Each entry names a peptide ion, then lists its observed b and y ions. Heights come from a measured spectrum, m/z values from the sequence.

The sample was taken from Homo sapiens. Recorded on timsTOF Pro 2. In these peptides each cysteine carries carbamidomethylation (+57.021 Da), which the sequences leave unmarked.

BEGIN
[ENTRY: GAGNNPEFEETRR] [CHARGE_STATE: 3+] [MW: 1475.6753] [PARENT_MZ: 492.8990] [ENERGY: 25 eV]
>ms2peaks
331.220 <14> "y2"
345.680 <42> "y5 2+"
419.214 <40> "y6 2+"
432.268 <18> "y3"
483.736 <26> "y7 2+"
532.262 <59> "y8 2+"
589.283 <37> "y9 2+"
646.305 <27> "y10 2+"
674.816 <100> "y11 2+"
690.353 <23> "y5"
837.421 <12> "y6"
END

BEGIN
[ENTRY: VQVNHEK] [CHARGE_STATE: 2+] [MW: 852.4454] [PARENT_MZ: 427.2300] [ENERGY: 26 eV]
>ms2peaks
276.155 <100> "y2"
413.214 <85> "y3"
527.257 <93> "y4"
626.326 <72> "y5"
754.384 <46> "y6"
END

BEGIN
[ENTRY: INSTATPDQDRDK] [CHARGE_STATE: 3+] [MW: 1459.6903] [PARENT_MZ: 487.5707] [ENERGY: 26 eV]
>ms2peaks
228.134 <37> "b2"
315.166 <25> "b3"
418.241 <58> "y3"
437.207 <84> "y7 2+"
487.251 <42> "b5"
487.731 <66> "y8 2+"
523.249 <37> "y9 2+"
533.268 <30> "y4"
573.773 <37> "y10 2+"
617.289 <34> "y11 2+"
657.800 <46> "b12 2+"
661.326 <37> "y5"
674.310 <100> "y12 2+"
776.353 <32> "y6"
873.406 <99> "y7"
974.454 <34> "y8"
1045.491 <36> "y9"
1146.539 <7> "y10"
1233.571 <16> "y11"
END